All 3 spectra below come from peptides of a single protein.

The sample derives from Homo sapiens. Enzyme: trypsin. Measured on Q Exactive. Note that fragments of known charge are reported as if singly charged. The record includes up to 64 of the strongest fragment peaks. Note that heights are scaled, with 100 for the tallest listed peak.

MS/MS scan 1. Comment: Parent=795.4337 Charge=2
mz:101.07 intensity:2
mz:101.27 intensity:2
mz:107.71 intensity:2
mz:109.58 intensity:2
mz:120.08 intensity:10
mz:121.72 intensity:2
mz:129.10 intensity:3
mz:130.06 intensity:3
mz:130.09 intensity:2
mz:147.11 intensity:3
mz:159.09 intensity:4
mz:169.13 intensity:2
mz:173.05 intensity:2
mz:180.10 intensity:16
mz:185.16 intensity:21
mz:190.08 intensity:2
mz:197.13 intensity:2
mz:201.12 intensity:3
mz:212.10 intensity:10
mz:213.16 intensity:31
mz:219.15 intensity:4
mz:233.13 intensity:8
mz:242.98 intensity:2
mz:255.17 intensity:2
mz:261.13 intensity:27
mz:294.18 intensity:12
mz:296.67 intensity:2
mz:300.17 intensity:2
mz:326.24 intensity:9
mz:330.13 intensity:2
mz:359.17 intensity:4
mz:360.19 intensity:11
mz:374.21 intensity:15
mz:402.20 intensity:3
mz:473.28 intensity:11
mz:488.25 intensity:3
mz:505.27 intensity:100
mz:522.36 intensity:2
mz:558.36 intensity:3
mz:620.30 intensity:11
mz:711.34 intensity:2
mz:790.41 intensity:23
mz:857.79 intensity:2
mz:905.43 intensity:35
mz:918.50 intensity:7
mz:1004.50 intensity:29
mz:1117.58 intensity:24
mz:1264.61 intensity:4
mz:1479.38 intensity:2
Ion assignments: y4+ 505.27; y8+ 905.43; b2+ 213.16; y9+ 1004.50; internal LM(+15.99) 261.13; y10+ 1117.58; y7+ 790.41; a2+ 185.16; internal LLM(+15.99) 374.21; y2+ 294.18; internal M(+15.99)LV 360.19; b4+ 473.28; y5+ 620.30; immonium F 120.08; internal PN 212.10; b3+ 326.24; internal LM(+15.99)-CO 233.13; internal PNF 359.17; y11+ 1264.61; y4-NH3+ 488.25; y1+ 147.11; y1-H2O+ 129.10; b5-CH4SO+ 522.36; y1-NH3+ 130.09; internal DG 173.05
Suggested sequence: VLLM(+15.99)LVDGIDPNFK
Estimated confidence: confident, 99%

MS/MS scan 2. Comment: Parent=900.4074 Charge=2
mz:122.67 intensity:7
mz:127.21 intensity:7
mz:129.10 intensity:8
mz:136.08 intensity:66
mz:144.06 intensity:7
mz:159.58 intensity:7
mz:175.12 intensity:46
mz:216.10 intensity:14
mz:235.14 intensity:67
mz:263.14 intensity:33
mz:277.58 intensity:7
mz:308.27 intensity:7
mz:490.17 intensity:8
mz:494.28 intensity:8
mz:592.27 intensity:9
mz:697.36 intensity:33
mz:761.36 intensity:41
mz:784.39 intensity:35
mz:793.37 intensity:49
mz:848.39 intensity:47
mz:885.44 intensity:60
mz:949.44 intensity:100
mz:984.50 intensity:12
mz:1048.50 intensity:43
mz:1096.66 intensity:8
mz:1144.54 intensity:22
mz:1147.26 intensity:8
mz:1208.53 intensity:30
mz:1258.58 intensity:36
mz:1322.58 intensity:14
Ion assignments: y8+ 949.44; a2+ 235.14; immonium Y 136.08; y8-CH4SO+ 885.44; y7+ 848.39; y1+ 175.12; y9+ 1048.50; y6+ 761.36; y11-CH4SO+ 1258.58; y7-CH4SO+ 784.39; y6-CH4SO+ 697.36; b2+ 263.14; y10+ 1208.53; y10-CH4SO+ 1144.54; y11+ 1322.58; internal SQ 216.10; b5+ 592.27; internal SQNC(+57.02) 490.17
Suggested sequence: YVSQNC(+57.02)VTSPM(+15.99)NIDR
Estimated confidence: confident, 99%

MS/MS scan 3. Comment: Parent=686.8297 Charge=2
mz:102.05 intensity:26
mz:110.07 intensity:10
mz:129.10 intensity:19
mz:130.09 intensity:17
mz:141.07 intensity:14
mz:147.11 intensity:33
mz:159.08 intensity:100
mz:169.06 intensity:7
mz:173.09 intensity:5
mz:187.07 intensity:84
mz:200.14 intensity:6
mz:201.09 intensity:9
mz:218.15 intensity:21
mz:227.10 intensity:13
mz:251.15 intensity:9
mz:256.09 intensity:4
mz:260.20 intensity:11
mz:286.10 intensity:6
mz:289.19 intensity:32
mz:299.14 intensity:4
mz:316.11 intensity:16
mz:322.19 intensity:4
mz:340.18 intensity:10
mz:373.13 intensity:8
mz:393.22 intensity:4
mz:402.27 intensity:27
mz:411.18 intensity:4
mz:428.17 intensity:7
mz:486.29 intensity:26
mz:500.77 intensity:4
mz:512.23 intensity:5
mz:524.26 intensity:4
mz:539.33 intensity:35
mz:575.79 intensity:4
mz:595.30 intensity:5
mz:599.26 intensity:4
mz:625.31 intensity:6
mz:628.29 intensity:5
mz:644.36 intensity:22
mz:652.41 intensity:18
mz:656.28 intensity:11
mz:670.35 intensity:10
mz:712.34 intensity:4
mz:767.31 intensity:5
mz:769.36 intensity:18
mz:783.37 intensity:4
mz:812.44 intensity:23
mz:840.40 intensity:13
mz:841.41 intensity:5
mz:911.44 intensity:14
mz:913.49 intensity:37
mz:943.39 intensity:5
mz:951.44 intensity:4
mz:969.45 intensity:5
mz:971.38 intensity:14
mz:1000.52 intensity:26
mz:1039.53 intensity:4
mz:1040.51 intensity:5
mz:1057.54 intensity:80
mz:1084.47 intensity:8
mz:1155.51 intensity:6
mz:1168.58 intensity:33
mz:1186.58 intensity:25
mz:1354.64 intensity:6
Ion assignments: a2+ 159.08; b2+ 187.07; y10+ 1057.54; y8+ 913.49; y5+ 539.33; y11-H2O+ 1168.58; y1+ 147.11; y3+ 289.19; y4+ 402.27; immonium E 102.05; y9+ 1000.52; y11+ 1186.58; y7+ 812.44; y2+ 218.15; y1-H2O+ 129.10; y6+ 652.41; y1-NH3+ 130.09; b3+ 316.11; b9+ 971.38; immonium H 110.07; internal AE 201.09; internal LH 251.15; b10+ 1084.47; b4+ 373.13; b2-H2O+ 169.06; b11+ 1155.51; y2-H2O+ 200.14; a9+ 943.39; internal AE-CO 173.09; y10-NH3+ 1040.51; y10-H2O+ 1039.53; y9++ 500.77; internal HLAA 393.22; internal C(+57.02)LH 411.18; internal HLA 322.19; internal C(+57.02)LHL 524.26
Suggested sequence: DAEGSTC(+57.02)LHLAAK
Estimated confidence: confident, 99%

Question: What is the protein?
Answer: Histone-lysine N-methyltransferase EHMT1 (EHMT1, Q9H9B1).

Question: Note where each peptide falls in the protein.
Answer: VLLMLVDGIDPNFK (754-767), DAEGSTCLHLAAK (836-848), YVSQNCVTSPMNIDR (1040-1054).

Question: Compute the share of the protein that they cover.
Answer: 42 out of 1298 residues (3%).